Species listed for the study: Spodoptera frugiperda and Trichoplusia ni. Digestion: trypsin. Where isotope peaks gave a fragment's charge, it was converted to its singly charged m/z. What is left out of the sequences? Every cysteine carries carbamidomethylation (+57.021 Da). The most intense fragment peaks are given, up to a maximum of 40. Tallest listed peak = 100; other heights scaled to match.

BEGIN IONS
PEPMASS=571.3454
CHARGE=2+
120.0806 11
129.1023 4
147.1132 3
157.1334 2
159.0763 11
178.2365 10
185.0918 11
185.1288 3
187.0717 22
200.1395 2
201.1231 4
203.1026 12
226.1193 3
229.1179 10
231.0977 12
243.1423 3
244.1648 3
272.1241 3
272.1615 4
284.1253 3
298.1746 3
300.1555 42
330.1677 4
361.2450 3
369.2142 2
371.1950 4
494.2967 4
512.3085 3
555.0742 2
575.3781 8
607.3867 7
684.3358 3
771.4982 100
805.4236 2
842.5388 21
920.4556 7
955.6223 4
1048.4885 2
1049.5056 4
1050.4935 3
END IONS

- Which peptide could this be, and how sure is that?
  GELAPVTLTIK
Confidence in the match: 99%

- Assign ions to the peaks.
  m/z 147.11: y1
m/z 361.25: y3
m/z 575.38: y5
m/z 771.50: y7
m/z 842.54: y8
m/z 955.62: y9
m/z 187.07: b2
m/z 300.16: b3
m/z 371.20: b4
m/z 129.10: y1-18
m/z 159.08: a2
m/z 272.16: a3
m/z 157.13: int(LA-28)
m/z 185.13: int(LA)
m/z 201.12: int(VT)
m/z 298.17: int(PVT)
m/z 369.21: int(APVT)
m/z 512.31: int(PVTLT)

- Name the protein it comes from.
  3-ketoacyl-CoA thiolase, mitochondrial (LOC113502224, A0A7E5WFP5, Trichoplusia ni), residues 203 to 213.

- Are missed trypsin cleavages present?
  Missed cleavages: none.

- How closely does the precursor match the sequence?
  Calculation gives m/z 571.3450, hence an error of +0.7 ppm.